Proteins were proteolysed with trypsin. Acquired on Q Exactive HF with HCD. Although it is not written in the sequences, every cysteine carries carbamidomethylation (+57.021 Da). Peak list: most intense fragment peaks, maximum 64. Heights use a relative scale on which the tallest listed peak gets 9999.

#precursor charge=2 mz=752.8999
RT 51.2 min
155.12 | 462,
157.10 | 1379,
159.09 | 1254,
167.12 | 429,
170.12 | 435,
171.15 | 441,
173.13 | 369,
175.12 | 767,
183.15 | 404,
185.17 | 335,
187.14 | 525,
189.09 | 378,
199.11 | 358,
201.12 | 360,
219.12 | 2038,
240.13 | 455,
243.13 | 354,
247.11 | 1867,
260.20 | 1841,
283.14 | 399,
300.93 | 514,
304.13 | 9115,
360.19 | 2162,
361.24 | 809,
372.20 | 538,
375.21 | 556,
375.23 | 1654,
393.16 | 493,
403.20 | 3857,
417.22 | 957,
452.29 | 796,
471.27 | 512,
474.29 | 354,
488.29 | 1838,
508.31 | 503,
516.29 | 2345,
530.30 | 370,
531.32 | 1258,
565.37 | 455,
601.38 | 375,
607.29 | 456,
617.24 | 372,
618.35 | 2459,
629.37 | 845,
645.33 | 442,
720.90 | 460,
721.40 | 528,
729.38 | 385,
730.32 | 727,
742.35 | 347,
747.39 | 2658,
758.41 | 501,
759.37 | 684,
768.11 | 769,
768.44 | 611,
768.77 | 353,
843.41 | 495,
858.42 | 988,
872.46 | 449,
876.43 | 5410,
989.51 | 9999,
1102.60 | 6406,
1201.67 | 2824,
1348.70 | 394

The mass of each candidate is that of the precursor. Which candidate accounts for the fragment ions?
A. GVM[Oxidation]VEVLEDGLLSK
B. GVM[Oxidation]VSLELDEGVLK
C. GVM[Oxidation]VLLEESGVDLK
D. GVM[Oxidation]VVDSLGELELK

Selected: C, GVM[Oxidation]VLLEESGVDLK.

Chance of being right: 99%
Peaks accounted for: 157.10: b(2); 219.12: internal VM[Oxidation]-CO; 240.13: b(3)-CH4SO; 243.13: internal LE; 247.11: internal VM[Oxidation]; 260.20: y(2); 304.13: b(3); 360.19: internal M[Oxidation]VL; 375.21: a(4); 375.23: y(3); 403.20: b(4); 452.29: b(5)-CH4SO; 474.29: y(4); 488.29: a(5); 516.29: b(5); 531.32: y(5); 565.37: b(6)-CH4SO; 601.38: a(6); 618.35: y(6); 629.37: b(6); 720.90: p-CH4SO++; 721.40: p-CH4SO++ iso1; 729.38: y(7)-H2O; 747.39: y(7); 758.41: b(7); 858.42: y(8)-H2O; 876.43: y(8); 989.51: y(9); 1102.60: y(10); 1201.67: y(11); 1348.70: y(12)